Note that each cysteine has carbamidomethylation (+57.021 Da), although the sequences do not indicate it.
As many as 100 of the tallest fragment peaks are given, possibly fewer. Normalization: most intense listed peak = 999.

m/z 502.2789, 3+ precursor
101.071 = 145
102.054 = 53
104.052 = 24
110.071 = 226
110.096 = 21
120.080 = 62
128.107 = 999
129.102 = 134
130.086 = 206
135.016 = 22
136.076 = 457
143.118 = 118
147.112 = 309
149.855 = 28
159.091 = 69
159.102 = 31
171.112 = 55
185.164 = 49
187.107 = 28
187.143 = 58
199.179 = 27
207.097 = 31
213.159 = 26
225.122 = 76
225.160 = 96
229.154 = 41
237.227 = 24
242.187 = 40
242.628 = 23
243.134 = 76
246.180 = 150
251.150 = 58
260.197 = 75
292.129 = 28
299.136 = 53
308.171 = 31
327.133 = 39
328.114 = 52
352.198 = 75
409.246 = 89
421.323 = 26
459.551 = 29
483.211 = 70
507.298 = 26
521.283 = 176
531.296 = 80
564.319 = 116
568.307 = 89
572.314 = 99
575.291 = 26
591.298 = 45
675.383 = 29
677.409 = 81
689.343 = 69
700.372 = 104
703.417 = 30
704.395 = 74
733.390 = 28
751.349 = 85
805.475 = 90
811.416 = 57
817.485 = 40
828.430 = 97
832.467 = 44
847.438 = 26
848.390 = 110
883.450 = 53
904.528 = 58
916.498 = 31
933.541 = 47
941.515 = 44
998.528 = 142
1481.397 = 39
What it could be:
  (+42.01)-LTLHGLQQYYVK (very strong)
Mods: acetylation on the N-terminus
Elemental formula: C71H109N17O19
Calculated mass: 1503.8086 Da
Precursor mass error: +4.2 ppm
Measured neutral mass: 1503.815 Da
Order taken from the database: L1-L3
Peaks accounted for: 147.112 -> y1 | 246.180 -> y2 | 409.246 -> y3 | 572.314 -> y4 | 700.372 -> y5 | 828.430 -> y6 | 941.515 -> y7 | 998.528 -> y8 | 568.307 -> y9++ | 507.298 -> b4 | 564.319 -> b5 | 677.409 -> b6 | 805.475 -> b7 | 129.102 -> y1-H2O | 130.086 -> y1-NH3 | 811.416 -> y6-NH3 | 916.498 -> b8-NH3 | 128.107 -> a1 | 229.154 -> a2 | 251.150 -> LH internal | 292.129 -> QY internal | 327.133 -> YY internal | 352.198 -> TLH internal | 101.071 -> immonium Q | 110.071 -> immonium H | 136.076 -> immonium Y

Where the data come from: The origin of the sample is Homo sapiens. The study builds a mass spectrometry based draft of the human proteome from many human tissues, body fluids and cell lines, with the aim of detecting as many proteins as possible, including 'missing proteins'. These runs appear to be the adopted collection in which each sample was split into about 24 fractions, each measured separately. Cleavage enzyme: trypsin. Ion dissociation was performed by HCD.